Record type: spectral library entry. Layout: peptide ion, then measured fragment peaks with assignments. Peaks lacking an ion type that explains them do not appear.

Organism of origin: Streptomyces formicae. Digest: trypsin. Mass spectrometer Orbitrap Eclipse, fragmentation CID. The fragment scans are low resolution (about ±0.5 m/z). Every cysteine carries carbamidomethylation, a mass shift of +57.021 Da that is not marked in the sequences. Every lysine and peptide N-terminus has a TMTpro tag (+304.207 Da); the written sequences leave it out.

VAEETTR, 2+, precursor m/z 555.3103
MZ=377.21, height=30, assignment=y3
MZ=404.25, height=24, assignment=b1
MZ=475.33, height=12, assignment=b2
MZ=506.24, height=45, assignment=y4
MZ=546.34, height=100, assignment=p-H2O++
MZ=604.39, height=40, assignment=b3
MZ=706.34, height=25, assignment=y6
MZ=733.40, height=46, assignment=b4
MZ=834.47, height=20, assignment=b5
MZ=935.50, height=20, assignment=b6
Confidence: 0.99

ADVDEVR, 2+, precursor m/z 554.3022
MZ=175.12, height=9, assignment=y1
MZ=257.16, height=4, assignment=y2-NH3
MZ=274.18, height=58, assignment=y2
MZ=376.28, height=7, assignment=b1
MZ=403.28, height=46, assignment=y3
MZ=491.34, height=77, assignment=b2
MZ=492.36, height=4, assignment=b2 13C
MZ=518.21, height=4, assignment=y4
MZ=545.31, height=27, assignment=p-H2O++
MZ=590.39, height=5, assignment=b3
MZ=617.35, height=79, assignment=y5
MZ=618.33, height=4, assignment=y5 13C
MZ=705.42, height=61, assignment=b4
MZ=732.35, height=8, assignment=y6
MZ=834.50, height=100, assignment=b5
MZ=933.51, height=27, assignment=b6
Confidence: 0.99